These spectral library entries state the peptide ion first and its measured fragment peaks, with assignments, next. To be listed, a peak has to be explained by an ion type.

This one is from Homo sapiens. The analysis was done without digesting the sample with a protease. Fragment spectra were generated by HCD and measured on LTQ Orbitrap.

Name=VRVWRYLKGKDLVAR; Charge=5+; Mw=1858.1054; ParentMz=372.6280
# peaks
112.087;4 (Imm-R-NH3)
136.075;11 (Imm-Y)
158.092;15 (y1-NH3)
159.091;4 (Imm-W)
175.119;39 (y1)
186.123;9 (KG internal)
229.129;17 (y2-NH3)
239.150;17 (b2-NH3)
246.155;100 (y2)
256.176;7 (b2)
345.224;24 (y3)
349.215;37 (b5++)
429.600;6 (b10+++)
430.747;9 (b6++)
458.309;7 (y4)
462.268;7 (YLKG internal)
467.940;4 (b11+++)
468.275;5 (b11+++ isotope)
551.338;7 (b8++)
573.334;8 (y5)
579.848;4 (b9++)
643.897;10 (b10++)
680.398;6 (b5-NH3)
701.408;10 (b11++)
843.461;4 (b6-NH3)
END
Match confidence: 99%

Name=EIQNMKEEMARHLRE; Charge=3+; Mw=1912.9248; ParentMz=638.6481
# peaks
110.071;32 (Imm-H)
215.138;100 (a2)
225.123;17 (b2-H2O)
242.149;7 (IQ internal)
243.108;9 (QN internal)
243.133;6 (b2)
353.181;15 (b3-H2O)
456.744;15 (y7++)
521.265;21 (y8++)
554.301;14 (y4)
557.938;12 (y13+++)
585.785;30 (y9++)
595.630;11 (y14+++)
632.643;42 (precursor-H2O+++)
632.978;55 (precursor-H2O+++ isotope)
641.321;7 (y10-NH3++)
649.834;48 (y10++)
715.354;48 (y11++)
763.372;8 (y12-H2O++)
763.864;34 (y12-NH3++)
772.376;98 (y12++)
827.401;19 (y13-H2O++)
827.892;62 (y13-NH3++)
836.404;74 (y13++)
END
Match confidence: 99%

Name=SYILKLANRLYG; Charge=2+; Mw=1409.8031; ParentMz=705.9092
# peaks
112.087;4 (Imm-R-NH3)
136.075;53 (Imm-Y)
223.107;52 (a2)
242.185;19 (LK internal)
251.102;73 (b2)
355.269;4 (ILK internal)
364.185;48 (b3)
467.775;12 (y8++)
477.268;5 (b4)
524.317;6 (y9++)
530.319;5 (b9++)
580.859;6 (y10++)
622.328;10 (y5)
693.365;56 (y6)
697.388;4 (precursor-NH3++)
718.449;6 (b6)
806.450;100 (y7)
917.519;5 (y8-NH3)
934.544;74 (y8)
1047.627;64 (y9)
1160.713;13 (y10)
END
Match confidence: 99%

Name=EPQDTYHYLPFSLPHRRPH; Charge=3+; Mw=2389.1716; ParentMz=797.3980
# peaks
110.071;38 (Imm-H)
120.080;16 (Imm-F)
136.075;45 (Imm-Y)
199.107;12 (a2)
209.091;16 (b2-H2O)
226.117;12 (PQ internal)
235.117;8 (y2-H2O)
244.091;11 (QD internal)
253.129;7 (y2)
301.128;23 (YH internal)
327.128;9 (QDT-H2O internal)
337.149;28 (b3-H2O)
345.139;7 (QDT internal)
452.177;9 (b4-H2O)
464.191;7 (YHY internal)
553.223;23 (b5-H2O)
622.340;42 (y10++)
678.882;29 (y11++)
754.383;7 (y18+++)
754.714;13 (y18+++ isotope)
760.415;100 (y12++)
782.416;26 (y6-NH3)
791.391;60 (precursor-H2O+++)
828.943;79 (y13++)
853.344;15 (b7-H2O)
910.475;46 (y14++)
960.996;26 (y15++)
1018.517;27 (y16++)
1082.540;16 (y17++)
1129.489;14 (b9-H2O)
1226.649;20 (y10-NH3)
1243.677;11 (y10)
END
Match confidence: 99%